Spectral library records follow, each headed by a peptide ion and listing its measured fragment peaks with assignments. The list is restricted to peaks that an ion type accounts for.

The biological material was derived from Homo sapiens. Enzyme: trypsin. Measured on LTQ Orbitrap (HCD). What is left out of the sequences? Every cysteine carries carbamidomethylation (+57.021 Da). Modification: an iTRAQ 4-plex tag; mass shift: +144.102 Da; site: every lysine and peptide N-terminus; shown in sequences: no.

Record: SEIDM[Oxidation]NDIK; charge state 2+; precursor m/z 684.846
* m/z: 145.108; abundance: 22; ion: tag ion
* m/z: 204.145; abundance: 4; ion: a1
* m/z: 232.141; abundance: 7; ion: b1
* m/z: 274.189; abundance: 3; ion: y1-NH3
* m/z: 291.215; abundance: 69; ion: y1
* m/z: 333.190; abundance: 7; ion: a2
* m/z: 361.185; abundance: 14; ion: b2
* m/z: 386.290; abundance: 3; ion: y2-H2O
* m/z: 404.299; abundance: 100; ion: y2
* m/z: 446.274; abundance: 4; ion: a3
* m/z: 474.269; abundance: 9; ion: b3
* m/z: 519.329; abundance: 5; ion: y3
* m/z: 589.299; abundance: 23; ion: b4
* m/z: 633.371; abundance: 3; ion: y4
* m/z: 652.851; abundance: 47; ion: prec-CH4SO++
* m/z: 672.331; abundance: 3; ion: b5-CH4SO
* m/z: 675.849; abundance: 7; ion: prec-H2O++
* m/z: 716.410; abundance: 11; ion: y5-CH4SO
* m/z: 780.403; abundance: 6; ion: y5
* m/z: 831.436; abundance: 4; ion: y6-CH4SO
* m/z: 901.403; abundance: 8; ion: b7-CH4SO
* m/z: 965.401; abundance: 3; ion: b7
Confidence in the match: 99%